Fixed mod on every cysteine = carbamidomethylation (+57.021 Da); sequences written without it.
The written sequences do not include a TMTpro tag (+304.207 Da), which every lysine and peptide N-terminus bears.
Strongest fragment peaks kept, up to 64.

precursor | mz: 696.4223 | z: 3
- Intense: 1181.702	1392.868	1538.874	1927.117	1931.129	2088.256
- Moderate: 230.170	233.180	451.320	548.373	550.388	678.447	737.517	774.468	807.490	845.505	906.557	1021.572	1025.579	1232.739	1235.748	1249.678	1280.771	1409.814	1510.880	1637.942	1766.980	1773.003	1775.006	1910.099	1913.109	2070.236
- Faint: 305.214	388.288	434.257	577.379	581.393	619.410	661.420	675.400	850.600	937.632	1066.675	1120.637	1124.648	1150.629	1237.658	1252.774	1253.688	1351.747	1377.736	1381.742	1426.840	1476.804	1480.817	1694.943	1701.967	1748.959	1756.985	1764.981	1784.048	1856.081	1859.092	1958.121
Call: KLSEDVEQVK
Reliability: 99%
Mods: only the fixed ones; Elemental formula: C74[13C]21H162N16[15N]6O28; Calculated mass: 2086.2456 Da; Precursor mass error: -0.2 ppm; Bonds covered: 9 of 9; Protein match: Syntaxin-1B (Stx1b, P61265); Specificity: one end was not made by the enzyme
Assignments:
1181.70,b5
1409.81,b7
451.32,y1
1280.77,b6
550.39,y2
906.56,y5
807.49,y4
678.45,y3
737.52,b1
1066.68,b4
305.21,intact tag
1237.66,y8
850.60,b2
661.42,y3-NH3
937.63,b3
1252.77,a6
1150.63,y7

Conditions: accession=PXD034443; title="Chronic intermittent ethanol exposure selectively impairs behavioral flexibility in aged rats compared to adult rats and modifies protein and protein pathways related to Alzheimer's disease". The sample was taken from Rattus norvegicus. Experimental condition: material: hippocampus; time: aged (70 weeks old at start); tmt mix: ethanol gavage and water gavage rats; fraction: 4. Enzymatic digestion was performed using trypsin. The measurements were made on Q Exactive HF.